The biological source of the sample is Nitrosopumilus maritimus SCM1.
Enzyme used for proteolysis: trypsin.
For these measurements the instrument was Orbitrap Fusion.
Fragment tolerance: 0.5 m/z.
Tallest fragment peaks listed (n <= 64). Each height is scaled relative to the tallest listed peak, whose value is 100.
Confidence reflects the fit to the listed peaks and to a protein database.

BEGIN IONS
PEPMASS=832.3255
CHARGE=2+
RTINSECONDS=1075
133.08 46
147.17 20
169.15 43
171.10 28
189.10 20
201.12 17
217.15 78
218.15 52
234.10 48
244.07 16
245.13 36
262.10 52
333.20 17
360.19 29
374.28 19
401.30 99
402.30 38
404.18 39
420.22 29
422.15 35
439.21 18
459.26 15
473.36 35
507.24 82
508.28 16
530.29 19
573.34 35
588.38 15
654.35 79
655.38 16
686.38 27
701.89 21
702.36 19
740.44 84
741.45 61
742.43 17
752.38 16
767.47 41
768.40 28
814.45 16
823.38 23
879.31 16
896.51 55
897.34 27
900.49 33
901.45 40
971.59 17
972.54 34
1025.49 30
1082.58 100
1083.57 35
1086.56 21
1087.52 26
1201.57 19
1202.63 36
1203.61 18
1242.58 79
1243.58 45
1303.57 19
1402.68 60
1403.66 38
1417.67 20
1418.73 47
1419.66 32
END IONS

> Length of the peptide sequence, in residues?
14 amino acid residues.

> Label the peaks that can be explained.
- 147.17: y1 +K
- 333.20: y3 +DA
- 420.22: y4 +S
- 507.24: y5 +S
- 654.35: y6 +F
- 767.47: y7 +L
- 896.51: y8 +E
- 1025.49: y9 +E
- 1082.58: y10 +G
- 1242.58: y11 +C(cam)
- 1402.68: y12 +C(cam)
- 701.89: y12 2+
- 752.38: y13 2+ +T
- 262.10: b2 +C(cam)T
- 422.15: b3 +C(cam)
- 897.34: b7
- 201.12: y2-NH3
- 244.07: b2-H2O
- 404.18: b3-H2O
- 879.31: b7-H2O
- 133.08: a1
- 234.10: a2
- 1303.57: a11
- 823.38: precursor-H2O 2+
- 508.28: y5 M+1
- 655.38: y6 M+1
- 1083.57: y10 M+1
- 1243.58: y11 M+1
- 1403.66: y12 M+1

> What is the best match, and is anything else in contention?
C(cam)TC(cam)C(cam)GEELFSSDAK (confidence 99%)

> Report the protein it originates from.
peptide-methionine (R)-S-oxide reductase (Nmar_0697, A9A4A4), residues 48 to 61.

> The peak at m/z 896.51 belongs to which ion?
It is y8 at m/z 896.51: the last 8 residues (ELFSSDAK), charge 1+.